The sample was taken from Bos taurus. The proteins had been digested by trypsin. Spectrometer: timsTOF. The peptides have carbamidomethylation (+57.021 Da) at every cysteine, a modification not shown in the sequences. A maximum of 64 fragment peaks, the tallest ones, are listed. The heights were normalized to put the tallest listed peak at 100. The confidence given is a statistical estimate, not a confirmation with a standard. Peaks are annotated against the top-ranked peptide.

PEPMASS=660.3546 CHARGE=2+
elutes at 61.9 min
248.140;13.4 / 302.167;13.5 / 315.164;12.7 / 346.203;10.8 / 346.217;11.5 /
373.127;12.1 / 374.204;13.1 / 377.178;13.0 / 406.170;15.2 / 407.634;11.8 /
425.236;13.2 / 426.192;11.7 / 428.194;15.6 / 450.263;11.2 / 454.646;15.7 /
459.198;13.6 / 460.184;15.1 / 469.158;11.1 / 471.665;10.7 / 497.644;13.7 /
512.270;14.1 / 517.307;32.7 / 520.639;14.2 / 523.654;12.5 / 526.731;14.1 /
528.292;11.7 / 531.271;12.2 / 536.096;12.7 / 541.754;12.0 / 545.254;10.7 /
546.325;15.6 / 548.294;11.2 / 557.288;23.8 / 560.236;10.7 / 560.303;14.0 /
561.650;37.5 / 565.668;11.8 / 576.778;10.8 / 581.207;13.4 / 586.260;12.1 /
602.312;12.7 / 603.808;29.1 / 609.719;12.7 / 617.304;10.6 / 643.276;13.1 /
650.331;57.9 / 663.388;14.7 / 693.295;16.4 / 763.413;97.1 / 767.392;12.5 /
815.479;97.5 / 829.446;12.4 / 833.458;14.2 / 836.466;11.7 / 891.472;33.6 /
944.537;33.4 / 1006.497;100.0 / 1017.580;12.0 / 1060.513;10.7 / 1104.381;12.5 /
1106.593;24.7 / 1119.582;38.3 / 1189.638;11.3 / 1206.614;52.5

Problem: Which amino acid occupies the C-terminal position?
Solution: It is lysine (K).

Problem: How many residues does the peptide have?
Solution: A total of 12 residues.

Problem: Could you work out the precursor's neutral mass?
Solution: 1318.695 Da, from (m/z − 1.00728) × 2.

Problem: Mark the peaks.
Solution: 1006.497 -> y(9), 763.413 -> y(7), 650.331 -> y(6), 1206.614 -> y(11), 1119.582 -> y(10), 891.472 -> y(8), 603.808 -> y(11) 2+, 557.288 -> b(5), 302.167 -> internal LST, 767.392 -> b(7)-H2O

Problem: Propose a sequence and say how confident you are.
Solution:
1. ISLDQIDSLSTK [0.99]

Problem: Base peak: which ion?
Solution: m/z 1006.497 is identified as y(9), representing the last 9 residues (DQIDSLSTK), charge 1+.

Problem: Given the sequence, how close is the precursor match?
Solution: We calculate m/z 660.3563, so the error is -2.5 ppm.

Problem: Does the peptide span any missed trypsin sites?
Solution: Missed cleavages: none.

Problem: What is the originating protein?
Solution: DNA primase large subunit (PRIM2, A0JNF4), residues 271 to 282.